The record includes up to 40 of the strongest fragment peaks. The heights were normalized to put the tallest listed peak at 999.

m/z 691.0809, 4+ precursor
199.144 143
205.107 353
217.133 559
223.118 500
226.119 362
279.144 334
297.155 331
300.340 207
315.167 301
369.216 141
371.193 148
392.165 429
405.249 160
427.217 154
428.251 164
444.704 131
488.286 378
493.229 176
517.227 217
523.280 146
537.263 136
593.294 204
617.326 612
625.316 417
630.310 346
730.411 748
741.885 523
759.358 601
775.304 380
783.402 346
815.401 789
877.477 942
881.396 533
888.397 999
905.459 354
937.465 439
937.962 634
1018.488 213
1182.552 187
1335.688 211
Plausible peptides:
  IGKESDEEPFM(ox)FSENKFLENQVK | 99%
Modified residues: oxidation on M11 | Elemental formula: C122H185N29O42S | Calculated monoisotopic mass: 2760.2953 Da | Precursor error: -0.3 ppm | Matched intensity: 66% | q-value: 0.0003 | Species: Plasmodium falciparum | Precursor neutral mass: 2760.294 Da | Stretches of unproven order: I1-E4, S5-D6, S13-K16, N20-K23
Assignments:
888.397	b8
877.477	y7
815.401	y13^2+
730.411	y6
937.962	y15^2+ 13C
617.326	y5
759.358	b7
741.885	y12^2+
937.465	y15^2+
392.165	int(PFM(ox))
625.316	y15^3+
488.286	y4
905.459	y15-CH4SO^2+
630.310	b6
783.402	y13-CH4SO^2+
297.155	int(GKE-H2O)
315.167	int(GKE)
1335.688	y11
493.229	b9^2+
428.251	b4
444.704	b8^2+

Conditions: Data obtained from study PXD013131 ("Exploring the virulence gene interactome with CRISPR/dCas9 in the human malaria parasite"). Sample origin: Plasmodium falciparum 3D7. Recorded for this sample: strain: 3D7. The proteins were cleaved with trypsin. Instrument and fragmentation method: Q Exactive HF-X, HCD.